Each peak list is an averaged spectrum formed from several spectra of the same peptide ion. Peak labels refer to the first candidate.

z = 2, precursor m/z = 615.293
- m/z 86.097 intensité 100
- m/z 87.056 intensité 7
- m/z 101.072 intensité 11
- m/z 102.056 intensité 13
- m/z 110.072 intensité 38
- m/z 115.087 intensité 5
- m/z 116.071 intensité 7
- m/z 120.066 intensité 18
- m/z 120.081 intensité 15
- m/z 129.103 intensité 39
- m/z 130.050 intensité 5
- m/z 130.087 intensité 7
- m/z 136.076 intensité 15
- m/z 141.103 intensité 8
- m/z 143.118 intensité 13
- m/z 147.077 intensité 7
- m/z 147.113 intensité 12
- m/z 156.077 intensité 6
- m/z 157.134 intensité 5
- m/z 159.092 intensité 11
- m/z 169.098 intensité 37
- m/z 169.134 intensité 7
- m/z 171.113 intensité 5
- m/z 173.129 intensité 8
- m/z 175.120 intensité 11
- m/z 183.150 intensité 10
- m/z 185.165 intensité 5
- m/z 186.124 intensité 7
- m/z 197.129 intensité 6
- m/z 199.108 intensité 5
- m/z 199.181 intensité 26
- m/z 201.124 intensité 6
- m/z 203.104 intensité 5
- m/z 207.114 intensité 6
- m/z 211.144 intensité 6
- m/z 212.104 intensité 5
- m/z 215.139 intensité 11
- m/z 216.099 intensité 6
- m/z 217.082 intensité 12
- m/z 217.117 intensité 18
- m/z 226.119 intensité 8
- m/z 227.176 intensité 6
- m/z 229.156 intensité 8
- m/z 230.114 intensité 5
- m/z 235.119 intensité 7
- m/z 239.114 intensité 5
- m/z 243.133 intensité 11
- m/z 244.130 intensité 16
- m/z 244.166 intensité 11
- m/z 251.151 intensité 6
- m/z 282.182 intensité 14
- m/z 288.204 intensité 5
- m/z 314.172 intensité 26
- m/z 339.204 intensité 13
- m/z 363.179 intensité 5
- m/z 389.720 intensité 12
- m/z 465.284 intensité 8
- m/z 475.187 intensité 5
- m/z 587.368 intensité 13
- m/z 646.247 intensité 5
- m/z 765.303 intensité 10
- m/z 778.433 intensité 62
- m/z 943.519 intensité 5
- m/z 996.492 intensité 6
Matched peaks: 86.097 (immonium L/I); 87.056 (immonium N); 102.056 (y1-18); 110.072 (immonium H); 120.066 (y1); 120.081 (immonium F); 199.181 (a2); 216.099 (y2-18); 217.082 (y2-17); 227.176 (b2); 465.284 (b4); 475.187 (int PN(+0.98)FN(+0.98)); 646.247 (int PN(+0.98)FN(+0.98)GN); 765.303 (y7); 996.492 (b9)
Sequence: IITHPN(+0.98)FN(+0.98)GNT
Match probability: 0.75
Competing matches: IITHPNFN(+0.98)GN(+0.98)T - 0.15
The fragments leave the site open.

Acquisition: Organism of origin: Escherichia coli. For these spectra the fragmentation method was HCD.